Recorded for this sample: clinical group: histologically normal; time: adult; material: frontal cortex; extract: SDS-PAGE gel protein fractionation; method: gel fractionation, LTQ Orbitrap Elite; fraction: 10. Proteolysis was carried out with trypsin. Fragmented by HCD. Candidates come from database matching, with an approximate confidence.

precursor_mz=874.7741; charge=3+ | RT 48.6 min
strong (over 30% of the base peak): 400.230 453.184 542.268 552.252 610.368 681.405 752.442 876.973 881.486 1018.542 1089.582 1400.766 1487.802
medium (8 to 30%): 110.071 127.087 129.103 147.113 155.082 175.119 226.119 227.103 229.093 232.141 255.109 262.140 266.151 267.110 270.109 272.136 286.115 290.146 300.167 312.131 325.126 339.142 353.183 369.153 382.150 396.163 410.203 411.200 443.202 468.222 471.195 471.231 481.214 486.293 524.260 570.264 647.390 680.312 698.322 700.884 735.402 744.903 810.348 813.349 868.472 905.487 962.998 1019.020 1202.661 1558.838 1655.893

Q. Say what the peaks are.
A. 175.119 = y1, 232.141 = y2, 400.230 = y4, 610.368 = y6, 681.405 = y7, 752.442 = y8, 881.486 = y9, 1018.542 = y10, 1089.582 = y11, 1202.661 = y12, 1400.766 = y14, 700.884 = y14²⁺, 1487.802 = y15, 1558.838 = y16, 1655.893 = y17, 876.973 = y18²⁺, 905.487 = y19²⁺, 962.998 = y20²⁺, 471.195 = b8, 570.264 = b9, 698.322 = b10, 813.349 = b11, 339.142 = b6-H2O, 396.163 = b7-H2O, 453.184 = b8-H2O, 552.252 = b9-H2O, 680.312 = b10-H2O, 443.202 = a8, 542.268 = a9, 127.087 = internal-GP-CO, 155.082 = internal-GP, 226.119 = internal-PAG, 229.093 = internal-GGGG, 266.151 = internal-PPA, 267.110 = internal-HE, 270.109 = internal-N[Deamidated]GP, 353.183 = internal-PPAS, 110.071 = imm H

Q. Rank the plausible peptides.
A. AGGGGGGGVQN[Deamidated]GPPASPTLAHEAAPLPAGR [99%]

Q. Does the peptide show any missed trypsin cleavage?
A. No missed sites.

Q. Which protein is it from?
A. MAP/microtubule affinity-regulating kinase 4 (MARK4, Q96L34), residues 579 to 608.